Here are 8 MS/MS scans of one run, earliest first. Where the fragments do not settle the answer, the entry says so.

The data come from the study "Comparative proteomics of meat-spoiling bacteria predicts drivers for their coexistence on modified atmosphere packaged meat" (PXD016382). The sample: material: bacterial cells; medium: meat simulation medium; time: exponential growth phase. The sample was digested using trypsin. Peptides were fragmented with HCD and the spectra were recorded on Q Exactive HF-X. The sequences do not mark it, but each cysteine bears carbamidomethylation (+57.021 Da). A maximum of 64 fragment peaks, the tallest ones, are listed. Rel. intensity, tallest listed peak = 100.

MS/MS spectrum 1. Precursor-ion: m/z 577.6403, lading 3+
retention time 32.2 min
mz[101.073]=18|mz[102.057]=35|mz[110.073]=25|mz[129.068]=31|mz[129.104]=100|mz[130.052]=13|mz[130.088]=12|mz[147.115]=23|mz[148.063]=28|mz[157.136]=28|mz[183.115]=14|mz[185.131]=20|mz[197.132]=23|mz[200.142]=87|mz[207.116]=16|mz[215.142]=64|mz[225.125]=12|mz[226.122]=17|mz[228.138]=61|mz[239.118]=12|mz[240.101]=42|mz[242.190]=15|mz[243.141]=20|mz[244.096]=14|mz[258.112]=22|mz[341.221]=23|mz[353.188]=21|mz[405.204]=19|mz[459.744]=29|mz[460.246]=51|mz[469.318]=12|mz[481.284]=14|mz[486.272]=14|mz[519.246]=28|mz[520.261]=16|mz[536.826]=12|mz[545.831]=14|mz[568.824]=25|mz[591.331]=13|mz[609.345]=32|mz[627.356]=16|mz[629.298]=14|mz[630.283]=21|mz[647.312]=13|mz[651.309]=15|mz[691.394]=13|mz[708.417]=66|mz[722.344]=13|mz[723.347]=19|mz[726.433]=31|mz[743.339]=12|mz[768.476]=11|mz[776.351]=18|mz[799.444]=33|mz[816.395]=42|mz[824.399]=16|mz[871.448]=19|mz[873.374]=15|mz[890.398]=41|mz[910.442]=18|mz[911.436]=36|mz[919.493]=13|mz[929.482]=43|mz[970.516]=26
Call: EQLKQVINEQNKEE at M+2
How sure: 99%
Organism: Carnobacterium divergens
Ion assignments: y1 +E (148.063) | y3 +KE (405.204) | y4 +N (519.246) | y5 +Q (647.312) | y6 +E (776.351) | y7 +N (890.398) | b2 +EQ (258.112) | b5 +LKQ (627.356) | b6 +V (726.433) | y1-H2O (130.052) | y5-H2O (629.298) | y5-NH3 (630.283) | y7-NH3 (873.374) | b2-H2O (240.101) | b3-H2O (353.188) | b4-H2O (481.284) | b5-H2O (609.345) | b6-H2O (708.417) | a1 (102.057) | internal-QVI (341.221) | internal-LKQV (469.318) | Imm-Q (101.073)

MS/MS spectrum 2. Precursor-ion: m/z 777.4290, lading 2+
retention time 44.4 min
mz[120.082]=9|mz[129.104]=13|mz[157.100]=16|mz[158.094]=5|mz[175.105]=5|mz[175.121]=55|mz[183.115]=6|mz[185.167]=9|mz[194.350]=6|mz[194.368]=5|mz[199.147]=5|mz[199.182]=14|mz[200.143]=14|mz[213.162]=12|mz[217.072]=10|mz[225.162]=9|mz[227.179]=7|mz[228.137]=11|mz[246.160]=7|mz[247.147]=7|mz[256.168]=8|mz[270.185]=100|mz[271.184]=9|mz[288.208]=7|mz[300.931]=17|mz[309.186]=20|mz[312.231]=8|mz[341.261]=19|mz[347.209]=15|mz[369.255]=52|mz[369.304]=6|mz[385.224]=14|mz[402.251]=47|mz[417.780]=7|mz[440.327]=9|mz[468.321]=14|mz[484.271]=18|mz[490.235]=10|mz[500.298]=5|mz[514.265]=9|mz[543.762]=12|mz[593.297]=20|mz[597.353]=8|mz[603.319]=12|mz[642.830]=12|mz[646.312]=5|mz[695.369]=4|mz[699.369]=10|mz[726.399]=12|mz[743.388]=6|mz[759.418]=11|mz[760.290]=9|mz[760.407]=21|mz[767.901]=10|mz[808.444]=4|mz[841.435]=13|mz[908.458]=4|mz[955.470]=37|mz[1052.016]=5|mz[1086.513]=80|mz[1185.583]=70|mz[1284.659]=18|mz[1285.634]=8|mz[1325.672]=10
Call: GVLVVMNDEIHTAR
How sure: 90%
Ion assignments: y1 +R (175.121) | y2 +A (246.160) | y3 +T (347.209) | y4 +H (484.271) | y5 +I (597.353) | y6 +E (726.399) | y7 +D (841.435) | y8 +N (955.470) | y9 +M (1086.513) | y9 2+ (543.762) | y10 +V (1185.583) | y10 2+ (593.297) | y11 +V (1284.659) | y11 2+ (642.830) | y12 2+ +L (699.369) | b2 +GV (157.100) | b3 +L (270.185) | b4 +V (369.255) | b5 +V (468.321) | y1-NH3 (158.094) | a2 (129.104) | a4 (341.261) | a5 (440.327) | internal-VL-CO (185.167) | internal-VV (199.147) | internal-VL (213.162) | internal-VLV (312.231)

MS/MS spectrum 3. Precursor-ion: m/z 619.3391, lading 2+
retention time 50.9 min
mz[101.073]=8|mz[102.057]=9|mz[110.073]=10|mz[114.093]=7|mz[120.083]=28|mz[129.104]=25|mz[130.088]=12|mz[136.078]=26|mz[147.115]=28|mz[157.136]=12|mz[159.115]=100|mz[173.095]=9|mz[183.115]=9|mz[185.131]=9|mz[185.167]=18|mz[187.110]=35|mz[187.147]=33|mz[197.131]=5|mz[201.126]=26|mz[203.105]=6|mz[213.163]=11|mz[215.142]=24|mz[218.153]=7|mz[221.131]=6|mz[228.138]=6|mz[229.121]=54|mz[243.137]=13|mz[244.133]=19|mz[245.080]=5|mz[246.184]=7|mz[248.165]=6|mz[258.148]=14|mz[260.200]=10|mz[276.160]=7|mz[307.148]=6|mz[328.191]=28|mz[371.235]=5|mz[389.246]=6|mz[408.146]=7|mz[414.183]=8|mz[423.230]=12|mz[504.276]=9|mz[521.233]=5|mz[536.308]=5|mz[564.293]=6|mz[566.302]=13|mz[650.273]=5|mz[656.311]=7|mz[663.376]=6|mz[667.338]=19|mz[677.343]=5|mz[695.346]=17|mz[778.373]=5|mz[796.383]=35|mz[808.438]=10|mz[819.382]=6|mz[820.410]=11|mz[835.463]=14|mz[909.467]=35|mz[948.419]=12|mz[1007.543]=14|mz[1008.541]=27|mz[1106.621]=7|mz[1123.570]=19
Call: IDVLEYDELK at M+1
How sure: 90%
Ion assignments: y1 +K (147.115) | y2 +L (260.200) | y3 +E (389.246) | y4 +D (504.276) | y5 +Y (667.338) | y6 +E (796.383) | y7 +L (909.467) | y8 +V (1008.541) | y9 +D (1123.570) | b2 +ID (229.121) | b3 +V (328.191) | y1-H2O (129.104) | y1-NH3 (130.088) | y3-H2O (371.235) | y6-H2O (778.373) | a2 (201.126) | internal-EYD (408.146) | internal-LEYD (521.233) | Imm-E (102.057) | Imm-Y (136.078)

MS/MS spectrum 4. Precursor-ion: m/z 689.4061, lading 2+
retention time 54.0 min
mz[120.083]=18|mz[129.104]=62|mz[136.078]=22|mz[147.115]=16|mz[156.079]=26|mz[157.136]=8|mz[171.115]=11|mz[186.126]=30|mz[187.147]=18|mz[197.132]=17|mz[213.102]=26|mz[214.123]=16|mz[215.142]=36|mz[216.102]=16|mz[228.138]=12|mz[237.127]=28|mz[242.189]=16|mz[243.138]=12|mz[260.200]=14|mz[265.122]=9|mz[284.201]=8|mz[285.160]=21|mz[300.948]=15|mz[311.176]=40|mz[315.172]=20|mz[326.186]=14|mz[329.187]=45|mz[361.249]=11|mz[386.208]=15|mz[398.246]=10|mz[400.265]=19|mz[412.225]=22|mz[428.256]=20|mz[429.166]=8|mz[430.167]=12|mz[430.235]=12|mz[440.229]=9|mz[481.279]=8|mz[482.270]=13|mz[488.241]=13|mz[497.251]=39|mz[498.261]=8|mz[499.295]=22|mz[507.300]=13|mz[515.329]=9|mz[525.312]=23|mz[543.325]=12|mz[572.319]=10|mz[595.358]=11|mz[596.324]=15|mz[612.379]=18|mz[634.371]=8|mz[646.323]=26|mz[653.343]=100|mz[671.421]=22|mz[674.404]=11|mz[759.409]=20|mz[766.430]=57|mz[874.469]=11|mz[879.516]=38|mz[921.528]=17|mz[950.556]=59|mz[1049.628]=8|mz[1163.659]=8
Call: LTNVALIGVGNLGH
How sure: 99%
Ion assignments: y1 +H (156.079) | y2 +G (213.102) | y3 +L (326.186) | y4 +N (440.229) | y5 +G (497.251) | y6 +V (596.324) | y7 +G (653.343) | y8 +I (766.430) | y9 +L (879.516) | y10 +A (950.556) | y11 +V (1049.628) | y11 2+ (525.312) | y12 +N (1163.659) | b2 +LT (215.142) | b3 +N (329.187) | b4 +V (428.256) | b5 +A (499.295) | b6 +L (612.379) | b2-H2O (197.132) | b3-H2O (311.176) | b5-H2O (481.279) | b5-NH3 (482.270) | b6-NH3 (595.358) | a2 (187.147) | internal-VA (171.115) | internal-NV-CO (186.126) | internal-NV (214.123) | internal-TN (216.102) | internal-NL (228.138) | internal-VAL (284.201) | internal-NVA (285.160) | internal-TNV (315.172) | internal-TNVA (386.208) | internal-NVAL (398.246)

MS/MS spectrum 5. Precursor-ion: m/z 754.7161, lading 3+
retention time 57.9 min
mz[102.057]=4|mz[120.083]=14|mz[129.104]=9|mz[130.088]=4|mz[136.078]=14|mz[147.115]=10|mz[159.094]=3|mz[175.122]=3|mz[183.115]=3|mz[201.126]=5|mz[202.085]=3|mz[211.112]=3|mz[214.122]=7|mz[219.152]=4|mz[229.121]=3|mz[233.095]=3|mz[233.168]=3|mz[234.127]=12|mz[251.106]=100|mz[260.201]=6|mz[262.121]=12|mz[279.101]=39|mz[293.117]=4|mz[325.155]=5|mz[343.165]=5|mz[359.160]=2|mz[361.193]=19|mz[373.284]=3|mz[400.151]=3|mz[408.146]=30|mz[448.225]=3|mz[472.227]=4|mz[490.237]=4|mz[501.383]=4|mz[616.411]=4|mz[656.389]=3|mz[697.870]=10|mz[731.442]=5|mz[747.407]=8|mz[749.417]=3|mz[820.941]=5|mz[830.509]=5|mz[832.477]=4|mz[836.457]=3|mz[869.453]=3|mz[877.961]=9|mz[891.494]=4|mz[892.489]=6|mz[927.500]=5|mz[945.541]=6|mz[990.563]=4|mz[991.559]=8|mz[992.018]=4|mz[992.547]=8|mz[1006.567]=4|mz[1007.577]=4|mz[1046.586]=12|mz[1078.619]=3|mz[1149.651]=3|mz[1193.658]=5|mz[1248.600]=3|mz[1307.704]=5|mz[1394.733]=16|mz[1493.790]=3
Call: DYEVNFVSNFTDVDDKIIK at M+1
How sure: 99%
Organism: Carnobacterium divergens
Ion assignments: y1 +K (147.115) | y2 +I (260.201) | y3 +I (373.284) | y4 +K (501.383) | y5 +D (616.411) | y6 +D (731.442) | y7 +V (830.509) | y8 +D (945.541) | y9 +T (1046.586) | y10 +F (1193.658) | y11 +N (1307.704) | y12 +S (1394.733) | y12 2+ (697.870) | y13 2+ +V (747.407) | y14 2+ +F (820.941) | y15 2+ +N (877.961) | y16 2+ +V (927.500) | y17 2+ +E (992.018) | b2 +DY (279.101) | b3 +E (408.146) | y1-H2O (129.104) | y1-NH3 (130.088) | y15-NH3 2+ (869.453) | a2 (251.106) | internal-EV-CO (201.126) | internal-SN (202.085) | internal-EV-H2O (211.112) | internal-VN (214.122) | internal-EV (229.121) | internal-NF-CO (234.127) | internal-NF (262.121) | internal-YE (293.117) | internal-EVN-H2O (325.155) | internal-EVN (343.165) | internal-DDK (359.160) | internal-VNF (361.193) | internal-NFVS (448.225) | internal-EVNF (490.237) | Imm-E (102.057) | Imm-F (120.083) | Imm-Y (136.078)

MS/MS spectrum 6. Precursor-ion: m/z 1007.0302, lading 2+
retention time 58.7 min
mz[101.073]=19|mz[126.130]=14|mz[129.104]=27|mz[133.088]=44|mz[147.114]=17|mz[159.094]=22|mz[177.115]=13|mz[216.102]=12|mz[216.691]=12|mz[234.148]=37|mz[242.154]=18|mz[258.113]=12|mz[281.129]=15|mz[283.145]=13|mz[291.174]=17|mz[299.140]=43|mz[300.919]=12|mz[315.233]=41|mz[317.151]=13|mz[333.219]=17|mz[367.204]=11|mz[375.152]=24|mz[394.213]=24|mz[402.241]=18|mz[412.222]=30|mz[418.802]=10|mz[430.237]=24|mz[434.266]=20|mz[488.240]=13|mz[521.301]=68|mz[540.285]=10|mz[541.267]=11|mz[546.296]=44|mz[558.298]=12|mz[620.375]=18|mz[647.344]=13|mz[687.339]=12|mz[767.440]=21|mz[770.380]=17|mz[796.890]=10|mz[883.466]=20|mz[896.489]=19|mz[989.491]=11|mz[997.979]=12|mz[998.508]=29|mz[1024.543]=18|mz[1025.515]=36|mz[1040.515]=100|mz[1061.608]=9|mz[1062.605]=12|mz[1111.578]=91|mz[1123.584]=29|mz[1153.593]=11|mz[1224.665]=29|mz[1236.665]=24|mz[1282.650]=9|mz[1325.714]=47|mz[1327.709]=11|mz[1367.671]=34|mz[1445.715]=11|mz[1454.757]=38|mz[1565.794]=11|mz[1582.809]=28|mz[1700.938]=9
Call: GASTLQETISQEFVSTVSK at M+1
How sure: 99%
Ion assignments: y1 +K (147.114) | y2 +S (234.148) | y3 +V (333.219) | y4 +T (434.266) | y5 +S (521.301) | y6 +V (620.375) | y7 +F (767.440) | y8 +E (896.489) | y9 +Q (1024.543) | y10 +S (1111.578) | y11 +I (1224.665) | y12 +T (1325.714) | y13 +E (1454.757) | y14 +Q (1582.809) | b3 +GAS (216.102) | b4 +T (317.151) | b5 +L (430.237) | b6 +Q (558.298) | b7 +E (687.339) | y1-H2O (129.104) | y14-NH3 (1565.794) | b4-H2O (299.140) | b5-H2O (412.222) | b6-H2O (540.285) | b6-NH3 (541.267) | b8-H2O (770.380) | b9-H2O (883.466) | a2 (101.073) | a5 (402.241) | internal-LQ (242.154) | internal-QE (258.113)

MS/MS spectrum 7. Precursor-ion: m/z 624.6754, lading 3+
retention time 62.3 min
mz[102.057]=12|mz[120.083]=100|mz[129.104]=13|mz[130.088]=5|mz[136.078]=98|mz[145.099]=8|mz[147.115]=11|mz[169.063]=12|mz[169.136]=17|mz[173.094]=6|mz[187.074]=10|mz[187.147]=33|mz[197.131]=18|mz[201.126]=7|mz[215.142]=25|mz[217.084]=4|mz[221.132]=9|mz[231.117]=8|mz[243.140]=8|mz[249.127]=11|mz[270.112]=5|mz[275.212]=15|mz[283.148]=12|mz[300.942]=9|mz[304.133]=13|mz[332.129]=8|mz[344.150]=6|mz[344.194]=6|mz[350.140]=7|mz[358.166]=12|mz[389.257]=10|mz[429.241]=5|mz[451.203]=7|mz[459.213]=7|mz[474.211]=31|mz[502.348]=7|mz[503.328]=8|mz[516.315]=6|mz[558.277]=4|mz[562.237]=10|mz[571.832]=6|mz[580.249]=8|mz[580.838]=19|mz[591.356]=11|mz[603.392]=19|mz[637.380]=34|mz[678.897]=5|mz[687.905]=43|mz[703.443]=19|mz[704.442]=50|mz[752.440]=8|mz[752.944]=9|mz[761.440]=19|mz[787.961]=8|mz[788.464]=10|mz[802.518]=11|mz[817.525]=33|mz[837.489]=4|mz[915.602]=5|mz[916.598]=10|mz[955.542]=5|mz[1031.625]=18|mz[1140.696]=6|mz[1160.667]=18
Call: EGYFTLEDVLTTLNKK at M+1
How sure: 99%
Ion assignments: y1 +K (147.115) | y2 +K (275.212) | y3 +N (389.257) | y5 +TL (603.392) | y6 +T (704.442) | y7 +L (817.525) | y8 +V (916.598) | y9 +D (1031.625) | y9 2+ (516.315) | y10 +E (1160.667) | y10 2+ (580.838) | y11 2+ +L (637.380) | y12 2+ +T (687.905) | y13 2+ +F (761.440) | b2 +EG (187.074) | b3 +Y (350.140) | y1-H2O (129.104) | y1-NH3 (130.088) | y10-H2O 2+ (571.832) | y12-H2O 2+ (678.897) | y13-H2O 2+ (752.440) | b2-H2O (169.063) | b3-H2O (332.129) | b5-H2O (580.249) | a1 (102.057) | internal-TL-CO (187.147) | internal-TL-H2O (197.131) | internal-TL (215.142) | internal-FT-CO (221.132) | internal-FT-H2O (231.117) | internal-FT (249.127) | internal-EDV (344.150) | internal-LED (358.166) | internal-DVLT (429.241) | internal-TLED (459.213) | Imm-F (120.083) | Imm-Y (136.078) | y13-H2O 2+ iso1 (752.944)

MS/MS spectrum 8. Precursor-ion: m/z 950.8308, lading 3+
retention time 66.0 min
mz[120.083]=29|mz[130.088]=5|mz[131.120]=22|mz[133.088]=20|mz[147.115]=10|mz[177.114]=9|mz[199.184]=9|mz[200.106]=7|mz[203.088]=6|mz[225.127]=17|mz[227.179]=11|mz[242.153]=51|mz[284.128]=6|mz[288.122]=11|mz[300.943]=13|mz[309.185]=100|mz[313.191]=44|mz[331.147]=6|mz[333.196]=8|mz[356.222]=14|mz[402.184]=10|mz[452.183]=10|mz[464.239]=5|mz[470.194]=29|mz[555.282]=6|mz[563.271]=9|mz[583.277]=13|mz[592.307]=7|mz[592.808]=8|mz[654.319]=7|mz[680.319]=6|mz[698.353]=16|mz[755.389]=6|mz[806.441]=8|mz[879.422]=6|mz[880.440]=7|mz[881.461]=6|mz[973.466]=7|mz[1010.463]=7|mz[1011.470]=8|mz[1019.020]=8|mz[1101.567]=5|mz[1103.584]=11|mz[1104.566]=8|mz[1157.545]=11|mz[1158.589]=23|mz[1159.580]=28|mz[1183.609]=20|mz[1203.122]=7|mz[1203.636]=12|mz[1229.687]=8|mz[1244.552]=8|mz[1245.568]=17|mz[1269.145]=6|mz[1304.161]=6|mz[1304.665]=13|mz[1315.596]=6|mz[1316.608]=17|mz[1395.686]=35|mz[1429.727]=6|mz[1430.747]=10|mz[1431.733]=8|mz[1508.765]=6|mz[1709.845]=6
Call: IQAMAQGLLDVAELPDPIGHVSEMWK at M+2
How sure: 70%
Also possible: IQAMAQ(+0.98)GLLDVAELPDPIGHVSEMWK at M+1, 15%
A deamidated peptide is hard to tell from a heavier isotope of the unmodified one.
Organism: Carnobacterium divergens
Ion assignments (first sequence): y1 +K (147.115) | y2 +W (333.196) | y3 +M (464.239) | y5 +SE (680.319) | y8 +GHV (973.466) | y10 +PI (1183.609) | y10 2+ (592.307) | y12 +PD (1395.686) | y12 2+ (698.353) | y13 +L (1508.765) | y20 2+ (1103.584) | y22 2+ +AQ (1203.122) | y24 2+ +AM (1304.161) | b2 +IQ (242.153) | b3 +A (313.191) | y1-NH3 (130.088) | y21-H2O 2+ (1158.589) | b2-NH3 (225.127) | internal-QAM (331.147) | internal-QAMA (402.184) | y10 2+ iso1 (592.808) | y24 2+ iso1 (1304.665)